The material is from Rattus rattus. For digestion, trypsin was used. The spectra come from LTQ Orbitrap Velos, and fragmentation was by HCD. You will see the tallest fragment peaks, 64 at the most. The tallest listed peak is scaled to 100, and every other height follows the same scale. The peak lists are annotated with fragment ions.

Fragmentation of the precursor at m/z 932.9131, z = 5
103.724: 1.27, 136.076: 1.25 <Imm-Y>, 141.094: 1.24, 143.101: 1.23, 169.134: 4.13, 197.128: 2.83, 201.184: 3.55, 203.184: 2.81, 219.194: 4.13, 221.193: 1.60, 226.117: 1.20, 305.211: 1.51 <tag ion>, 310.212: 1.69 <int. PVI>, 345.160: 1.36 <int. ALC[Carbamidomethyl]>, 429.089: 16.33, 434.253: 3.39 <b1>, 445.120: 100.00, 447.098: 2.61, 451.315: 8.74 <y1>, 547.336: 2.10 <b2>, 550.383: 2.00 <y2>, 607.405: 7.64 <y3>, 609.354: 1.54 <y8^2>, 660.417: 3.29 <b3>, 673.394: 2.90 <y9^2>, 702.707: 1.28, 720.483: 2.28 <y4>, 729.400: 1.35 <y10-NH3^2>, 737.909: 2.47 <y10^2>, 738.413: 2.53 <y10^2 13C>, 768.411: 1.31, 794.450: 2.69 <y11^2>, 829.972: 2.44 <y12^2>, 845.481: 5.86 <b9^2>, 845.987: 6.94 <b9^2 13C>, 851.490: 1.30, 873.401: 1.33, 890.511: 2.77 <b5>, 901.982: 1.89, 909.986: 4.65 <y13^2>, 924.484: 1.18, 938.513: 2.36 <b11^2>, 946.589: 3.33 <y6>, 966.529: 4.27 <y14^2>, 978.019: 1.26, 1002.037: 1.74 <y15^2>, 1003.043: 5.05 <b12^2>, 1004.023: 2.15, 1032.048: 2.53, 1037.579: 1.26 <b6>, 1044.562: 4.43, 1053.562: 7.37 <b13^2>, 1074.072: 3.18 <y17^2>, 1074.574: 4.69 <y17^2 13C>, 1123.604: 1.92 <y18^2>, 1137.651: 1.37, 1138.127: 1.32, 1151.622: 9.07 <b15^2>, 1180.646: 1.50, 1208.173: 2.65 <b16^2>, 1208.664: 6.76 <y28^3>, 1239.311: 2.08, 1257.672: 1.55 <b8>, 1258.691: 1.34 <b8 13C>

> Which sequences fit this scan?
[iTRAQ8plex]-ELLTEFGYK[iTRAQ8plex]GEETPVIVGSALC[Carbamidomethyl]ALEQRDPELGVK[iTRAQ8plex] (99%)

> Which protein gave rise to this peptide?
Elongation factor Tu, mitochondrial (Tufm, P85834, Rattus norvegicus), residues 201 to 234; it is shared, with other genes numbering 1.

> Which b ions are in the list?
b1, b2, b3, b5, b6, b8, b9, b11, b12, b13, b15 and b16.

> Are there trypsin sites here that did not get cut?
The count is 2, after K9 and R27.

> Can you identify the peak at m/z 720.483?
m/z 720.483, ion y4, the last 4 residues (LGVK), charge 1+.